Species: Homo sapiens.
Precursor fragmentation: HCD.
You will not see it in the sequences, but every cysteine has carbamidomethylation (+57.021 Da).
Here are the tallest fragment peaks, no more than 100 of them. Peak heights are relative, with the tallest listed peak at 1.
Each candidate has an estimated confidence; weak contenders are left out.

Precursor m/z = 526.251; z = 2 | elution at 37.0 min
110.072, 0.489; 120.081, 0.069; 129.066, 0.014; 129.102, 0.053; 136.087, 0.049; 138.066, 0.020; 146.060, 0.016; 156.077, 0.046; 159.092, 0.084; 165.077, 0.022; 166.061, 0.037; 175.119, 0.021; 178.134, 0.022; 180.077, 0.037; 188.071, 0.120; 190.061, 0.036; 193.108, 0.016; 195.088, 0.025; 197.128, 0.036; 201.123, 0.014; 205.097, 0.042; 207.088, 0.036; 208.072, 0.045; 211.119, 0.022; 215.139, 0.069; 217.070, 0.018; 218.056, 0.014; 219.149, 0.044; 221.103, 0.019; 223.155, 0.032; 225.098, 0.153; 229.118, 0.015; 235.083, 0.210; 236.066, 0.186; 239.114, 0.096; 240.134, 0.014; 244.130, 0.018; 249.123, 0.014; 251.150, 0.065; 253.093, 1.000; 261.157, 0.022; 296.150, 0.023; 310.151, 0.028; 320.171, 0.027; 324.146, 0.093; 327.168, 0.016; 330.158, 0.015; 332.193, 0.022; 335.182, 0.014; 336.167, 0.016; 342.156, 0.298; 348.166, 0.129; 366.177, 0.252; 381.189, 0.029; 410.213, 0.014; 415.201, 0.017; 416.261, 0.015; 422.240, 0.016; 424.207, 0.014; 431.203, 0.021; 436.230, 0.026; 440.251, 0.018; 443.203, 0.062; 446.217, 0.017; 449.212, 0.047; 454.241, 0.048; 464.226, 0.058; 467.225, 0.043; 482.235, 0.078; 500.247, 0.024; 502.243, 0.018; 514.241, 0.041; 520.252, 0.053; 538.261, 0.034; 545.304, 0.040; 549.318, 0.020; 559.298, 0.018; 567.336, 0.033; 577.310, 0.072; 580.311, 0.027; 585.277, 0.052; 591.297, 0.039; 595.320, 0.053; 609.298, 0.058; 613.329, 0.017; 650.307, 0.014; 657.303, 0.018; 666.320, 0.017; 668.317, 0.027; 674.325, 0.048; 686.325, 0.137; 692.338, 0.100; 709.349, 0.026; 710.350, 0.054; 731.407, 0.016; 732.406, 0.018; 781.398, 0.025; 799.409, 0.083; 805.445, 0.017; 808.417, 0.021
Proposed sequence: DHLTAATHW
Chance of being right: 99%
Mods: none
Intensity explained: 67%
Cleavages seen: 7 of 8
Measured neutral mass: 1050.487 Da
Order not shown by the fragments: D1-H2
Assigned peaks: 110.07 = Imm-H, 159.09 = Imm-W, 197.13 = internal LT-18, 205.10 = y1, 211.12 = internal TH-28, 215.14 = internal LT, 221.10 = internal TH-18, 223.16 = internal HL-28, 225.10 = a2, 235.08 = b2-18, 239.11 = internal TH, 244.13 = internal TAA, 251.15 = internal HL, 253.09 = b2, 296.15 = b6-18^2+, 310.15 = internal ATH, 324.15 = y2-18, 342.16 = y2, 348.17 = b3-18, 366.18 = b3, 381.19 = internal AATH, 415.20 = b8-18^2+, 424.21 = b8^2+, 443.20 = y3, 449.21 = b4-18, 467.23 = b4, 514.24 = y4, 520.25 = b5-18, 538.26 = b5, 585.28 = y5, 609.30 = b6, 668.32 = y6-18, 686.33 = y6, 692.34 = b7-18, 710.35 = b7, 781.40 = y7-18, 799.41 = y7